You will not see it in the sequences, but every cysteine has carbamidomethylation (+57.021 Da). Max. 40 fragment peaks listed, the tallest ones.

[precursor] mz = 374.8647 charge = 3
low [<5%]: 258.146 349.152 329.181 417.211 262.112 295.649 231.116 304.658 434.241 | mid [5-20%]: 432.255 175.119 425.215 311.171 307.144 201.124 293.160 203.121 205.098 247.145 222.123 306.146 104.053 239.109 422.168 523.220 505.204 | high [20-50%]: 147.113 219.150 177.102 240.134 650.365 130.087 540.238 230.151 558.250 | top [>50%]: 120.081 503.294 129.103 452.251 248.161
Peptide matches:
- EKANDIGFTK, 99%
PTMs: none
Molecular formula: C49H79N13O17
Precursor error: +0.5 ppm
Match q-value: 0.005
Protein match: Small ribosomal subunit protein uS14 (rps-29, Q9C2P2)
Residues: 45-54
Species: Neurospora crassa
Observed mass: 1121.572 Da
Stretches of unproven order: E1-K2, N4-D5, G7-F8
Ions assigned:
imm. F	120.081
y1-H2O+	129.103
y4+	452.251
y2+	248.161
y1+	147.113
internal-GF-CO	177.102
b2-H2O+	240.134
y1-NH3+	130.087
b5-H2O+	540.238
a2+	230.151
b5+	558.250
b4-H2O+	425.215
b3-H2O+	311.171
internal-GF	205.098
internal-GFT	306.146
b2+	258.146
b3+	329.181
y4-H2O+	434.241

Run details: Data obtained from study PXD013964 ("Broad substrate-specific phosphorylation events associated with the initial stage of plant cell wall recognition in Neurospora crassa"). Species of origin: Neurospora crassa. The sample: strain: FGSC 2489; genotype: wild type; medium: Vogel's salts, pre-grown on 2% sucrose; treatment: D-galacturonic acid + L-rhamnose; dose: 1 mM each; time: 2 minute. Enzyme used for proteolysis: trypsin. The mass spectrometer was Q Exactive.